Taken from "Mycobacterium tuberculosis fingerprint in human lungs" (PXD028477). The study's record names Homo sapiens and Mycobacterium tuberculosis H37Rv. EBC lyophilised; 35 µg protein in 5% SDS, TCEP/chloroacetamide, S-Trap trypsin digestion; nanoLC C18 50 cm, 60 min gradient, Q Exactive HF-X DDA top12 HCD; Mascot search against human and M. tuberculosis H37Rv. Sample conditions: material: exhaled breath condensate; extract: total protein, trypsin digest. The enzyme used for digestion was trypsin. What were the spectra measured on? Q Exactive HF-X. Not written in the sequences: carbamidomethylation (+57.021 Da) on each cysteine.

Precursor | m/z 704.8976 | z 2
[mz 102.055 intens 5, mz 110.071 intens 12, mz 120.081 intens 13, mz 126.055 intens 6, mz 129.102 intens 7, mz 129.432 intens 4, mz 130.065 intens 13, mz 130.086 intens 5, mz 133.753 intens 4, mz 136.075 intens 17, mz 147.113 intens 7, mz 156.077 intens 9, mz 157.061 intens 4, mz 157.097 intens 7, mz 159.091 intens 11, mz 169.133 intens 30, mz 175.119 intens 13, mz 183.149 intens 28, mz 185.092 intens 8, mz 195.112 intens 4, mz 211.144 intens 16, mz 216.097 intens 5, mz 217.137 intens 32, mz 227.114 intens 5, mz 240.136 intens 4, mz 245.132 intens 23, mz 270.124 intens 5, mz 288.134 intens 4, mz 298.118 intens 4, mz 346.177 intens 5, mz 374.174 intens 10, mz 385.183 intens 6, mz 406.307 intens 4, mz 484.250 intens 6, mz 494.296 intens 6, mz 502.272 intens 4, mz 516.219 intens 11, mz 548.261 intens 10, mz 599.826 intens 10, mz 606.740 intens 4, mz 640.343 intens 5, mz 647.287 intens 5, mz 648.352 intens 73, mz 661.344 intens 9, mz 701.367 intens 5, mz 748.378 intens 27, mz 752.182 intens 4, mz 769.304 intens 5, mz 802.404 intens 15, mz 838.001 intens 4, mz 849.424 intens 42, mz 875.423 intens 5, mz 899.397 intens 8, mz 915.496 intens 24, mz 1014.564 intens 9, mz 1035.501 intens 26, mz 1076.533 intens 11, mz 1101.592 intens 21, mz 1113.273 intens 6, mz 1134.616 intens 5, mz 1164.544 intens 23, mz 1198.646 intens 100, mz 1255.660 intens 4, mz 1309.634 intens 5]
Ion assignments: 175.119 (y(1)) | 701.367 (y(5)) | 802.404 (y(6)) | 915.496 (y(7)) | 1014.564 (y(8)) | 1101.592 (y(9)) | 1198.646 (y(10)) | 599.826 (y(10)++) | 648.352 (y(11)++) | 211.144 (b(2)) | 494.296 (b(5)) | 183.149 (a(2)) | 157.097 (internal PS-CO) | 185.092 (internal PS) | 195.112 (internal PP) | 136.075 (Imm-Y)
First choice: LPPSVLTTVYYR
Reliability: almost certain
Elemental formula: C67H105N15O18; Theoretical neutral mass: 1407.7762 Da; Bond coverage: 8 of 11; Neutral mass: 1407.781 Da; Stretches of unproven order: T8-Y11